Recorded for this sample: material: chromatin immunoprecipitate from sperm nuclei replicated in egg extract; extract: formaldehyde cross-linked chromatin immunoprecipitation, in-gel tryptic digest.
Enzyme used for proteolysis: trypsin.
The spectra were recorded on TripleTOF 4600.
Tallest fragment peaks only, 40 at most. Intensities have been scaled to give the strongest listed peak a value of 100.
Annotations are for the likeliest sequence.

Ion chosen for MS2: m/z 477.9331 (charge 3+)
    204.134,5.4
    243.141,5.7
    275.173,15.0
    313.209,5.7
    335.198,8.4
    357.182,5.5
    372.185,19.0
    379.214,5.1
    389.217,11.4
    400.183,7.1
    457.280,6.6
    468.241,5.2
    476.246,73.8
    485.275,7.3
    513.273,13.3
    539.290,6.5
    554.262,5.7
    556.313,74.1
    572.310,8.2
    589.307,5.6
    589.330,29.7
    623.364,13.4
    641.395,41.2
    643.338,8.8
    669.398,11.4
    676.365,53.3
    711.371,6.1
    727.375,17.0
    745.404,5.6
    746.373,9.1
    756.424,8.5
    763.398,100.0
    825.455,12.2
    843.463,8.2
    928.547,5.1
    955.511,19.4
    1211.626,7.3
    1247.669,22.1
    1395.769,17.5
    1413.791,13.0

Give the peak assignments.
204.134 -> y2, 275.173 -> y3, 389.217 -> y4, 476.246 -> y5, 589.330 -> y6, 676.365 -> y7, 763.398 -> y8, 1247.669 -> y12, 556.313 -> b5, 669.398 -> b6, 335.198 -> b6(2+), 756.424 -> b7, 843.463 -> b8, 643.338 -> b13(2+), 372.185 -> y4-NH3, 572.310 -> y6-NH3, 746.373 -> y8-NH3, 539.290 -> b5-NH3, 825.455 -> b8-H2O, 1211.626 -> b12-NH3, 485.275 -> IKNE internal

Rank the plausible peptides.
AIKNEISSLSNAGK
Est. probability: 99%